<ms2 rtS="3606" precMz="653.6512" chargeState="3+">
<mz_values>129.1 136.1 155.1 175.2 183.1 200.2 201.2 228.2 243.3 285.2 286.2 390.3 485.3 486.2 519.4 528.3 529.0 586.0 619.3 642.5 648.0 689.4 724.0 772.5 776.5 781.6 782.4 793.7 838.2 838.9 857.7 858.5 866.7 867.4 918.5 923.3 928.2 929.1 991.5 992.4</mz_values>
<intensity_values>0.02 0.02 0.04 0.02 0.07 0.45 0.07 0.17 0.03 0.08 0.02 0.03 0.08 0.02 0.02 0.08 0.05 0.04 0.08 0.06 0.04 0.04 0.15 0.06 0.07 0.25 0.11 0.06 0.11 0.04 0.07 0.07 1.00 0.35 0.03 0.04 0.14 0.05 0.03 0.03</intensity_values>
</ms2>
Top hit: NLGIDFEDIRHMQNEK
Match confidence: 99%
Modifications: none | Formula: C83H131N25O28S | Calculated monoisotopic mass: 1957.9316 Da | Error: +0.1 ppm | Matched intensity: 60% | Species: Homo sapiens | Neutral mass: 1957.932 Da
Fragment annotation: 866.7 (y14^2), 200.2 (a2), 781.6 (y12^2), 228.2 (b2), 724.0 (y11^2), 838.2 (y13^2), 485.3 (a5), 285.2 (b3), 528.3 (y8^2), 923.3 (y15^2), 586.0 (y9^2), 390.3 (y3), 129.1 (y1-H2O)

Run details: The sample was sourced from Homo sapiens. Experimental condition: strain: MDA-MB-231; material: cell lysate; treatment: plated on fibrillar type I collagen; time: 90 min on collagen; extract: anti-GFP immunoprecipitation (GFP-Trap), on-bead digest. Enzymatic digestion was performed using trypsin. Peptides were fragmented with HCD and the spectra were recorded on Orbitrap Fusion. Expect fragment mass errors of up to 0.5 m/z.